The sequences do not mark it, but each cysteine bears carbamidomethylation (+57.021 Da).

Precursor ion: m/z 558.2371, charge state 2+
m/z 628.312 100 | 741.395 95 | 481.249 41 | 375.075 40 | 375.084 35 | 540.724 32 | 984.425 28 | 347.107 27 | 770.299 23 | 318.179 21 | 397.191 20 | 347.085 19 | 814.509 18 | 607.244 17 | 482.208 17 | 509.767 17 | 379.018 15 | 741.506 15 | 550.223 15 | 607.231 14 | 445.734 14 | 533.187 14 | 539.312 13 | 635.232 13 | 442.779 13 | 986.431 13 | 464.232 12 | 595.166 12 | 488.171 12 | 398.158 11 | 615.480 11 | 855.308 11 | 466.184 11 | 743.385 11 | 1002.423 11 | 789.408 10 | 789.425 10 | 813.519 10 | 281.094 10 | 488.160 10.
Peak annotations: 318.179: y3, 481.249: y4, 628.312: y5, 741.395: y6, 984.425: y7, 375.075: b2, 488.160: b3, 635.232: b4, 855.308: b6, 347.085: a2, 482.208: int FYGN
Match: MY(ph)LFYGNK
Posterior probability: 99%
Modifications: phosphorylation on Y2
Calculated mass: 1114.4559 Da
Matched intensity: 47%
Bond coverage: 6 of 7
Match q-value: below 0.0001
Taxon: Homo sapiens
Neutral mass: 1114.460 Da

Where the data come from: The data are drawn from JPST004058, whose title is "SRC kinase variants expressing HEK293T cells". Species of origin: Homo sapiens. The sample: strain: HEK293T; material: cell lysate; extract: TiO2 phosphopeptide enrichment. Enzymatic digestion was performed using trypsin.